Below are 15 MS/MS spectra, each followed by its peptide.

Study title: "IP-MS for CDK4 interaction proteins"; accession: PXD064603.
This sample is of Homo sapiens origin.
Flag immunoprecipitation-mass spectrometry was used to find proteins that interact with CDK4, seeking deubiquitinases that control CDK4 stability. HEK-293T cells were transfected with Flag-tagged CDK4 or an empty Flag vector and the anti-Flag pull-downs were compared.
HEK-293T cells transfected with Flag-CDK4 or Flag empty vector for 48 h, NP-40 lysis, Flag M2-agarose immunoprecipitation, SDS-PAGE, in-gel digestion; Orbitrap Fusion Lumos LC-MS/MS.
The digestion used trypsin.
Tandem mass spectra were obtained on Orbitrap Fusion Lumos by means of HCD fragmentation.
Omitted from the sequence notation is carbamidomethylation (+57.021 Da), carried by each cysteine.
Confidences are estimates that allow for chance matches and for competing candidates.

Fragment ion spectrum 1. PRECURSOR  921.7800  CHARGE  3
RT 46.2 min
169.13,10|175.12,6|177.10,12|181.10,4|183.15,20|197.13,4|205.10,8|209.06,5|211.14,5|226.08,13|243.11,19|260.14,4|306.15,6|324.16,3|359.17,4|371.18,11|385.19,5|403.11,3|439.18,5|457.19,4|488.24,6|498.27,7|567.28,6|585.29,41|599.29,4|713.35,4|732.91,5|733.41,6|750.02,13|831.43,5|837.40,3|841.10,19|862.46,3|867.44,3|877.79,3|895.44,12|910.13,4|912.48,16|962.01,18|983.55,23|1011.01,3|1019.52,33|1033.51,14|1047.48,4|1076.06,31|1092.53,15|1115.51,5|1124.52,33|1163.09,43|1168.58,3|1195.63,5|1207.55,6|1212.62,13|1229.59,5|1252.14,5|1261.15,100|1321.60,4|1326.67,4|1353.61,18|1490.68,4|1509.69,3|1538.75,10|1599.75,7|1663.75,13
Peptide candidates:
- GFTPIPGTIEM(+15.99)LHPWNNEGAPPEDK - very likely, 90%
Fragment ions: 585.29 = y5 | 1124.52 = y20++ | 1353.61 = y12 | 1092.53 = y20-CH4SO++ | 895.44 = b16-H2O++ | 177.10 = a2 | 205.10 = b2 | 498.27 = b5-H2O | 306.15 = b3 | 488.24 = y4 | 567.28 = y5-H2O | 439.18 = int. PPED | 1229.59 = y22++ | 385.19 = b4-H2O | 1490.68 = y13 | 713.35 = y7 | 324.16 = int. PPE

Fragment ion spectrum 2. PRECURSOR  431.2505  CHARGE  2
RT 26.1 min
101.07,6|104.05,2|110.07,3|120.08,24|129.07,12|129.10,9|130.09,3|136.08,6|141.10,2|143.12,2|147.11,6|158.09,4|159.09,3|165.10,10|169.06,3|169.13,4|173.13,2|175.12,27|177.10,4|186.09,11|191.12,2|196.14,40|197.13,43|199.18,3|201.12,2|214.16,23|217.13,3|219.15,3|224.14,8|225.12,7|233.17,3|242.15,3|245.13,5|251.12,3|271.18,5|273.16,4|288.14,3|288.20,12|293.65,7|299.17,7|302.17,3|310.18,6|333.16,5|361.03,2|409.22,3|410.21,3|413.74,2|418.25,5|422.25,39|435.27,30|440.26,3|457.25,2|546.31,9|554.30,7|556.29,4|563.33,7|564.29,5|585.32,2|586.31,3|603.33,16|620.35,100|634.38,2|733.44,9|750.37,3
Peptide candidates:
- QIGQFLR - near certain, 99%
Fragment ions: 620.35 = y5 | 422.25 = precursor-H2O++ | 435.27 = y3 | 175.12 = y1 | 120.08 = imm. F | 214.16 = a2 | 603.33 = y5-NH3 | 288.20 = y2 | 186.09 = int. GQ | 733.44 = y6 | 546.31 = y4-NH3 | 224.14 = b2-H2O | 225.12 = b2-NH3 | 299.17 = b3 | 563.33 = y4 | 101.07 = a1 | 418.25 = y3-NH3 | 333.16 = int. GQF | 271.18 = a3 | 158.09 = y1-NH3 | 556.29 = b5-H2O | 409.22 = b4-H2O | 302.17 = y5-NH3++ | 242.15 = b2 | 410.21 = b4-NH3

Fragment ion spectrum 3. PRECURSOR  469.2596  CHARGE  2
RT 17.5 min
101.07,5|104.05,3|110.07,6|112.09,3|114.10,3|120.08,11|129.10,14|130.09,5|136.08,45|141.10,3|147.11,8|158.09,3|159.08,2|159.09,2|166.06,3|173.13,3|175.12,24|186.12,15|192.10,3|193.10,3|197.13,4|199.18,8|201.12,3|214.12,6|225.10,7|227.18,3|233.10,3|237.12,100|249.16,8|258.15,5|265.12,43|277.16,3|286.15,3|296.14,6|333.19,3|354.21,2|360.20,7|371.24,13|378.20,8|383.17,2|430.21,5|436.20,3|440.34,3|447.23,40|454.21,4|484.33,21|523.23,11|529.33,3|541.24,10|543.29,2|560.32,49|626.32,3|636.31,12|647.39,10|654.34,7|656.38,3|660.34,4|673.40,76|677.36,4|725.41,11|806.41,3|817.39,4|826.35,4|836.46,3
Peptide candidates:
- TYLISGQR - near certain, 99%
Fragment ions: 237.12 = a2 | 673.40 = y6 | 560.32 = y5 | 136.08 = imm. Y | 265.12 = b2 | 447.23 = y4 | 175.12 = y1 | 249.16 = int. YL-CO | 378.20 = b3 | 199.18 = int. LI-CO | 360.20 = y3 | 101.07 = imm. Q | 430.21 = y4-NH3 | 836.46 = y7 | 277.16 = int. YL | 201.12 = int. IS | 656.38 = y6-NH3 | 227.18 = int. LI | 158.09 = y1-NH3 | 286.15 = y2-NH3 | 173.13 = int. IS-CO | 112.09 = imm. R-NH3 | 543.29 = y5-NH3

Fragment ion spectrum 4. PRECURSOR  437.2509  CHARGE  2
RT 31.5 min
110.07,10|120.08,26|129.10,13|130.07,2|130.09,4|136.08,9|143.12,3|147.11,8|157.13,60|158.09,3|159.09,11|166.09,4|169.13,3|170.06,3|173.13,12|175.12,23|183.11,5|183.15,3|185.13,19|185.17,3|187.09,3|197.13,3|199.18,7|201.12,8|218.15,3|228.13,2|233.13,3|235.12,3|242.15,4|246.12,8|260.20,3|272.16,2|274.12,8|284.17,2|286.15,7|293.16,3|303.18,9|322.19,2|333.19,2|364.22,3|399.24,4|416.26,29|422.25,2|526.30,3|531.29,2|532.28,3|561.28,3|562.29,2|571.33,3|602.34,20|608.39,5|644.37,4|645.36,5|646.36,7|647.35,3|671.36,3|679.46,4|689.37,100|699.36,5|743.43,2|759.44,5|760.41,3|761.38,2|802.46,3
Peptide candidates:
- ALSWLQR - near certain, 99%
Fragment ions: 689.37 = y5 | 157.13 = a2 | 416.26 = y3 | 175.12 = y1 | 602.34 = y4 | 185.13 = b2 | 173.13 = int. LS-CO | 159.09 = imm. W | 303.18 = y2 | 274.12 = int. SW | 246.12 = int. SW-CO | 201.12 = int. LS | 286.15 = y2-NH3 | 183.11 = int. LS-H2O | 399.24 = y3-NH3 | 242.15 = int. LQ | 671.36 = y5-H2O | 158.09 = y1-NH3 | 293.16 = y4-NH3++ | 802.46 = y6 | 571.33 = b5 | 272.16 = b3

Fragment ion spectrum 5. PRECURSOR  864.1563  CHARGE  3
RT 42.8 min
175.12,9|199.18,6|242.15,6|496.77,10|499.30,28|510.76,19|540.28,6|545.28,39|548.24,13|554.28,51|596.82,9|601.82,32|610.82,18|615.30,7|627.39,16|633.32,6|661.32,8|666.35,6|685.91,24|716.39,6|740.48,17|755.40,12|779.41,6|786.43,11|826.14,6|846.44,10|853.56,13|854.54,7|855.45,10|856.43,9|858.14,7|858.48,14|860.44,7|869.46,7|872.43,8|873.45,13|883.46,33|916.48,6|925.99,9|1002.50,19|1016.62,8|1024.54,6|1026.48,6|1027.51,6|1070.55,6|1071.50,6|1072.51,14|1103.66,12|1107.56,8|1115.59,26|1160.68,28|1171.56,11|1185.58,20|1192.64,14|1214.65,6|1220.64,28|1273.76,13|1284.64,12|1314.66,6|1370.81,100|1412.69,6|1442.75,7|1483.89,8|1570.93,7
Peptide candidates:
- DRQELLQHSLPLGSYLLKPVQR - near certain, 99%
Fragment ions: 1370.81 = y12 | 554.28 = b9++ | 545.28 = b9-H2O++ | 883.46 = b7 | 601.82 = b10-H2O++ | 1220.64 = b10 | 499.30 = y4 | 1160.68 = y10 | 685.91 = y12++ | 510.76 = b8++ | 1002.50 = b8-H2O | 610.82 = b10++ | 740.48 = y6 | 627.39 = y5 | 858.48 = precursor-NH3+++ | 1192.64 = a10 | 853.56 = y7 | 1273.76 = y11 | 1103.66 = y9 | 755.40 = b6 | 175.12 = y1 | 925.99 = b16++ | 1016.62 = y8 | 1483.89 = y13 | 1107.56 = b9 | 860.44 = b15-H2O++ | 869.46 = b15++ | 858.14 = precursor-H2O+++ | 1570.93 = y14 | 242.15 = int. LQ | 779.41 = b14-NH3++

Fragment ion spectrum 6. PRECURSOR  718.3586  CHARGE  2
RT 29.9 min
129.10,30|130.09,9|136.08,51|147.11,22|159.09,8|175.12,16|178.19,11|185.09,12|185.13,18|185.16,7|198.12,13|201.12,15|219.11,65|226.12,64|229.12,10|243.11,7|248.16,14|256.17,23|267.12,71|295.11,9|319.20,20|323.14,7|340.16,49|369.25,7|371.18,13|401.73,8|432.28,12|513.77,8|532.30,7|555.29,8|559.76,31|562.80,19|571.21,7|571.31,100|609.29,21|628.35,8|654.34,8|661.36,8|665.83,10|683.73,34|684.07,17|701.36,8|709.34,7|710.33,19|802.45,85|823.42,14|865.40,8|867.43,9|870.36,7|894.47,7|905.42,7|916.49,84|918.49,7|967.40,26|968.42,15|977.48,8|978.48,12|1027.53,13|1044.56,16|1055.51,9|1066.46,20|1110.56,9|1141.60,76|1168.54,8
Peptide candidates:
- YMPQNPCIIATK - near certain, 99%
Fragment ions: 571.31 = y10++ | 802.45 = y7 | 916.49 = y8 | 1141.60 = y10 | 267.12 = a2 | 226.12 = int. PQ | 136.08 = imm. Y | 340.16 = int. PQN | 129.10 = y1-H2O | 147.11 = y1 | 319.20 = y3 | 562.80 = y10-NH3++ | 710.33 = int. PQNPCI | 185.13 = int. IA | 1044.56 = y9 | 248.16 = y2 | 1027.53 = y9-NH3 | 371.18 = int. PCI | 198.12 = int. PQ-CO | 432.28 = y4 | 130.09 = y1-NH3 | 295.11 = b2 | 555.29 = int. PCIIA | 513.77 = y9-H2O++ | 401.73 = y7++ | 709.34 = precursor-H2O++ | 243.11 = int. QN

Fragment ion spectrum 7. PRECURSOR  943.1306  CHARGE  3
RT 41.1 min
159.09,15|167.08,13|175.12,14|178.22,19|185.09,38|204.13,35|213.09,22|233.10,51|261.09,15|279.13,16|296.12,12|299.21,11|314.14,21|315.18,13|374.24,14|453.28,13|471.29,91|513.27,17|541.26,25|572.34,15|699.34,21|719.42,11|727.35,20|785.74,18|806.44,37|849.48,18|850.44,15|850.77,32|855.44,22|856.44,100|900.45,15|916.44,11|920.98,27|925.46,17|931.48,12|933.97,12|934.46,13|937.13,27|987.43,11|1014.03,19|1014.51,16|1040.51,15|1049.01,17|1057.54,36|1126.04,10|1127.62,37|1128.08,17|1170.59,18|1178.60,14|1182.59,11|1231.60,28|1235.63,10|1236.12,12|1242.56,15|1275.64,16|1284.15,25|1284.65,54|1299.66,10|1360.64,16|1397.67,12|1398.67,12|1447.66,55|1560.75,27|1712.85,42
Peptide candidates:
- EMPDTGGLWKPASSAEINHSFTPGLGK - near certain, 99%
Fragment ions: 856.44 = y25+++ | 471.29 = y5 | 1284.65 = y25++ isotope | 233.10 = a2 | 1712.85 = y17 | 806.44 = y8 | 1057.54 = y10 | 204.13 = y2 | 920.98 = y18++ | 937.13 = precursor-H2O+++ | 541.26 = int. PDTGGL | 1284.15 = y25++ | 314.14 = int. PDT | 1014.03 = y19++ | 1275.64 = y25-NH3++ | 1040.51 = y10-NH3 | 572.34 = y6 | 261.09 = b2 | 159.09 = imm. W | 374.24 = y4 | 296.12 = int. PDT-H2O | 719.42 = y7 | 987.43 = b9 | 299.21 = y3-H2O | 1235.63 = y24++ | 1299.66 = y12

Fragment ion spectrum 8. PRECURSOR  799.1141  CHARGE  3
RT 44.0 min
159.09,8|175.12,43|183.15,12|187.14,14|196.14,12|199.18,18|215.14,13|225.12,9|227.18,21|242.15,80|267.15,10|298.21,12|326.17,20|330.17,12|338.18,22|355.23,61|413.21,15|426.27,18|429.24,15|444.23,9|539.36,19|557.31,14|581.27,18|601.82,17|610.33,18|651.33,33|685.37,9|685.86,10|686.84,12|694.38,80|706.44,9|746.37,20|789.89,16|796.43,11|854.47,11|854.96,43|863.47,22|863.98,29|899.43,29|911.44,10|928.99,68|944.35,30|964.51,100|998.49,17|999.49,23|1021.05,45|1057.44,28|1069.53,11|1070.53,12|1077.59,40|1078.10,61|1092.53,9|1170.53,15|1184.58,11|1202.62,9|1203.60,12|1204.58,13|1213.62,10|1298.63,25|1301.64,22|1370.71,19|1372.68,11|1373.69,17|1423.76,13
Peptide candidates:
- IQLIAMQPIPAPPVQRPSPADR - very likely, 90%
Fragment ions: 964.51 = y18++ | 694.38 = y13++ | 242.15 = b2 | 928.99 = y17++ | 355.23 = b3 | 1078.10 = y20++ isotope | 1021.05 = y19++ | 854.96 = y16-NH3++ | 175.12 = y1 | 1077.59 = y20++ | 863.98 = y16++ isotope | 863.47 = y16++ | 227.18 = int. LI | 539.36 = b5 | 1370.71 = y13-NH3 | 426.27 = int. QLIA | 610.33 = y11++ | 199.18 = int. LI-CO | 601.82 = y11-NH3++ | 298.21 = int. LIA | 854.47 = y16-H2O++ | 685.86 = y13-NH3++ | 685.37 = y13-H2O++ | 1202.62 = y11-NH3 | 444.23 = int. IAMQ | 225.12 = b2-NH3

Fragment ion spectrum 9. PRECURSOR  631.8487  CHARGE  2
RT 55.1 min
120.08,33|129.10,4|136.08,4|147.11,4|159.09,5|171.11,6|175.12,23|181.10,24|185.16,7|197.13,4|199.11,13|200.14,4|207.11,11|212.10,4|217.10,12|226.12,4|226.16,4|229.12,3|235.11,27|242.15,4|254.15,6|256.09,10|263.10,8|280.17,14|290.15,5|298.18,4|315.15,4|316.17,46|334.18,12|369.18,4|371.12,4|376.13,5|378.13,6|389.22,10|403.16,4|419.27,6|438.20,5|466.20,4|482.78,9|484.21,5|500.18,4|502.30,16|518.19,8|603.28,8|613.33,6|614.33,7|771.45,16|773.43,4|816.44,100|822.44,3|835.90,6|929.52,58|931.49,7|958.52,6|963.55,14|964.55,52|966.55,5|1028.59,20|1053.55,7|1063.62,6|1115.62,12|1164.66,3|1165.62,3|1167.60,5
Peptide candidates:
- FSVIWQLVDR - near certain, 99%
Fragment ions: 816.44 = y6 | 929.52 = y7 | 316.17 = b3-H2O | 120.08 = imm. F | 235.11 = b2 | 175.12 = y1 | 1028.59 = y8 | 502.30 = y4 | 1115.62 = y9 | 334.18 = b3 | 217.10 = b2-H2O | 207.11 = a2 | 389.22 = y3 | 613.33 = y5-NH3 | 159.09 = imm. W | 290.15 = y2 | 315.15 = int. WQ | 242.15 = int. QL

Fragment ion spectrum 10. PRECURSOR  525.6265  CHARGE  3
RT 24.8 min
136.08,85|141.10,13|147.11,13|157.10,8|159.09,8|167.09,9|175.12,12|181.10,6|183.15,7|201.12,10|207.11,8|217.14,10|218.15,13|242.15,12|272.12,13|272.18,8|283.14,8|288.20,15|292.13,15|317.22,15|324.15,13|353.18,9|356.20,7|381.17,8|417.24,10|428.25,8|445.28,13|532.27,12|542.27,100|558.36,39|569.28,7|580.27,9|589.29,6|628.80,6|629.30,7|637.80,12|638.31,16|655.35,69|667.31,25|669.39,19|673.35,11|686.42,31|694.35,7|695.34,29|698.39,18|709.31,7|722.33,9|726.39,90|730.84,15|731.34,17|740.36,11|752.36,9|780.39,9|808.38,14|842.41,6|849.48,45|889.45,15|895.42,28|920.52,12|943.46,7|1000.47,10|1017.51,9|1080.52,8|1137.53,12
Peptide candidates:
- RAQADLAYQLQVAK - near certain, 99%
Fragment ions: 542.27 = b5 | 726.39 = b7 | 136.08 = imm. Y | 655.35 = b6 | 849.48 = y7 | 558.36 = y5 | 686.42 = y6 | 669.39 = y6-NH3 | 698.39 = a7 | 317.22 = y3 | 292.13 = int. YQ | 889.45 = b8 | 147.11 = y1 | 445.28 = y4 | 218.15 = y2 | 242.15 = int. QL | 920.52 = y8 | 201.12 = y2-NH3 | 1017.51 = b9 | 428.25 = y4-NH3 | 356.20 = b3

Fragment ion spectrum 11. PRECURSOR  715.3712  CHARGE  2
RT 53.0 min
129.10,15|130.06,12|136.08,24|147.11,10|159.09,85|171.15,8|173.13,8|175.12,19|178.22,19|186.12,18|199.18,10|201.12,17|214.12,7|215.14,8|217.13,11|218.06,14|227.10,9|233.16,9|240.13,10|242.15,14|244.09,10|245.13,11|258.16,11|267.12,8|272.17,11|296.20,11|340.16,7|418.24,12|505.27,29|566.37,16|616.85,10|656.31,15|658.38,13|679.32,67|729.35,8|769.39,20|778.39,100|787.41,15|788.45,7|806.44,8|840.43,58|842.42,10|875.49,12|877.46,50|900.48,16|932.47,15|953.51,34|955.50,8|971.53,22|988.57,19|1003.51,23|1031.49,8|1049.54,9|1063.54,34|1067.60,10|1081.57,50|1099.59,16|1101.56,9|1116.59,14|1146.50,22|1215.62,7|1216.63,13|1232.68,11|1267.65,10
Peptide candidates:
- GCIQALESWLPR - very likely, 90%
Fragment ions: 159.09 = imm. W | 1081.57 = y9-H2O | 953.51 = y8-H2O | 971.53 = y8 | 769.39 = y6-H2O | 175.12 = y1 | 1099.59 = y9 | 787.41 = y6 | 218.06 = b2 | 658.38 = y5 | 272.17 = y2

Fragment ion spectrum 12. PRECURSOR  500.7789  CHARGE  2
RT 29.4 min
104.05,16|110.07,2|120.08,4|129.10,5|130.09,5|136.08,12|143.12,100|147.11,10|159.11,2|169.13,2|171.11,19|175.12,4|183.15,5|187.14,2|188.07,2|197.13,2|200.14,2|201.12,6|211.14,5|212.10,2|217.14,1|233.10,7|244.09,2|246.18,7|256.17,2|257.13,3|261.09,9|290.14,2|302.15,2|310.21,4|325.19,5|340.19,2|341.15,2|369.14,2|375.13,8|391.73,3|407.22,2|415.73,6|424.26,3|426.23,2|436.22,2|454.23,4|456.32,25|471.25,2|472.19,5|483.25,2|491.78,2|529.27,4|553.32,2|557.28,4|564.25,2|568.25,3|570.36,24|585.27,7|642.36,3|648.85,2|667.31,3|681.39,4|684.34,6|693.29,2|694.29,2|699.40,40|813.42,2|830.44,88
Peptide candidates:
- GIMENPIVK - near certain, 99%
Fragment ions: 143.12 = a2 | 830.44 = y7 | 699.40 = y6 | 456.32 = y4 | 570.36 = y5 | 171.11 = b2 | 104.05 = imm. M | 147.11 = y1 | 261.09 = int. ME | 375.13 = int. MEN | 246.18 = y2 | 233.10 = int. ME-CO | 415.73 = y7++ | 211.14 = int. PI | 183.15 = int. PI-CO | 325.19 = int. NPI | 472.19 = int. MENP | 130.09 = y1-NH3 | 129.10 = y1-H2O | 681.39 = y6-H2O | 454.23 = int. ENPI | 310.21 = int. PIV | 424.26 = int. NPIV | 244.09 = int. EN | 302.15 = b3 | 491.78 = precursor-H2O++ | 341.15 = int. ENP | 212.10 = int. NP | 813.42 = y7-NH3

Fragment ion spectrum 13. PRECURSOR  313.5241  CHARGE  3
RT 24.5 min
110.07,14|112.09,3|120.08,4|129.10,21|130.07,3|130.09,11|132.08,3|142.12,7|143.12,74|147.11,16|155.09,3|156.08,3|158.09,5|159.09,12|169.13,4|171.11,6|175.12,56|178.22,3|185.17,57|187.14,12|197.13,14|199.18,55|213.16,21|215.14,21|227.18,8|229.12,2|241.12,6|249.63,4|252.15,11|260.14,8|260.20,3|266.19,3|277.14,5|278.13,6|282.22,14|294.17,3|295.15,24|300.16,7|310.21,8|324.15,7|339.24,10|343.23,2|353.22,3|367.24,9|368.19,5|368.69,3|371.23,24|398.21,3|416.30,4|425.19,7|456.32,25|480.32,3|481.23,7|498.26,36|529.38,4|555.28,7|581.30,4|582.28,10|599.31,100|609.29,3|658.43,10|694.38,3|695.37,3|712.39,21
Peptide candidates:
- IIITWHR - very likely, 95%
Fragment ions: 599.31 = y4 | 175.12 = y1 | 199.18 = a2 | 498.26 = y3 | 295.15 = y2-NH3 | 712.39 = y5 | 215.14 = int. IT | 110.07 = imm. H | 197.13 = int. IT-H2O | 159.09 = imm. W | 187.14 = int. IT-CO | 582.28 = y4-NH3 | 227.18 = b2 | 324.15 = int. WH | 300.16 = y4++ | 481.23 = y3-NH3 | 425.19 = int. TWH | 241.12 = y3-NH3++ | 158.09 = y1-NH3 | 581.30 = y4-H2O | 249.63 = y3++ | 294.17 = y2-H2O | 695.37 = y5-NH3 | 694.38 = y5-H2O | 112.09 = imm. R-NH3

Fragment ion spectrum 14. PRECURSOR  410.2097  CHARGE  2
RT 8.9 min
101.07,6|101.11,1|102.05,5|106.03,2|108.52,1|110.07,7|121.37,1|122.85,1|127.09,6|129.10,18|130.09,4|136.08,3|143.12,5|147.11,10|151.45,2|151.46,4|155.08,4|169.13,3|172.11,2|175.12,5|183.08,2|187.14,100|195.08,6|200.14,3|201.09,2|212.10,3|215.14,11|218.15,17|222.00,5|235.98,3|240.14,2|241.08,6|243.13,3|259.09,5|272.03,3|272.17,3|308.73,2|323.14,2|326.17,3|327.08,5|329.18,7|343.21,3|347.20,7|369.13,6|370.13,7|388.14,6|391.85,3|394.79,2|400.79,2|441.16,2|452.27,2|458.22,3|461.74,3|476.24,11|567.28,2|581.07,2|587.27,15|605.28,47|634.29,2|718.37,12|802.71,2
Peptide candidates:
- TLEEEAK - near certain, 99%
Fragment ions: 187.14 = a2 | 605.28 = y5 | 129.10 = y1-H2O | 218.15 = y2 | 587.27 = y5-H2O | 718.37 = y6 | 215.14 = b2 | 476.24 = y4 | 147.11 = y1 | 370.13 = int. EEE-H2O | 329.18 = y3-H2O | 347.20 = y3 | 241.08 = int. EE-H2O | 388.14 = int. EEE | 259.09 = int. EE | 102.05 = imm. E | 130.09 = y1-NH3 | 200.14 = y2-H2O | 326.17 = b3-H2O | 458.22 = y4-H2O | 243.13 = int. LE | 183.08 = int. EA-H2O | 201.09 = int. EA | 101.11 = imm. K

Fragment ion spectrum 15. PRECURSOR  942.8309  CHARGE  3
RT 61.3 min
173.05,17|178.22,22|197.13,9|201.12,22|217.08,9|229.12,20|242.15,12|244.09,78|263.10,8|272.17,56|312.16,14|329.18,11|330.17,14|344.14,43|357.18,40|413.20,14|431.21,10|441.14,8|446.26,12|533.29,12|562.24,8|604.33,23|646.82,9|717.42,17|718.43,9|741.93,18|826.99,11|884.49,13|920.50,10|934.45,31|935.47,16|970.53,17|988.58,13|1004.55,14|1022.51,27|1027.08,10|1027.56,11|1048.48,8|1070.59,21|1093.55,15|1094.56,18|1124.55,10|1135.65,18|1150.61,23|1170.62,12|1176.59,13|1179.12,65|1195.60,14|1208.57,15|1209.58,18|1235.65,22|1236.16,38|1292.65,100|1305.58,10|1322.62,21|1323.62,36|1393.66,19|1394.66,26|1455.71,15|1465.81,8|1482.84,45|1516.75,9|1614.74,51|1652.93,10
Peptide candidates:
- DGALLGCSLTADGLPLHFFIQTVRPK - very likely, 90%
Fragment ions: 244.09 = b3 | 1179.12 = y21++ | 1482.84 = y12 | 357.18 = b4 | 1236.16 = y22++ isotope | 1150.61 = y20++ | 1235.65 = y22++ | 1070.59 = y19++ | 1135.65 = y9 | 741.93 = y12++ | 970.53 = y17++ | 173.05 = b2 | 884.49 = y15++ | 988.58 = y8 | 1170.62 = y21-NH3++ | 242.15 = int. GAL | 329.18 = a4 | 826.99 = y14++ | 1652.93 = y14 | 1027.08 = y18++ | 1465.81 = y12-NH3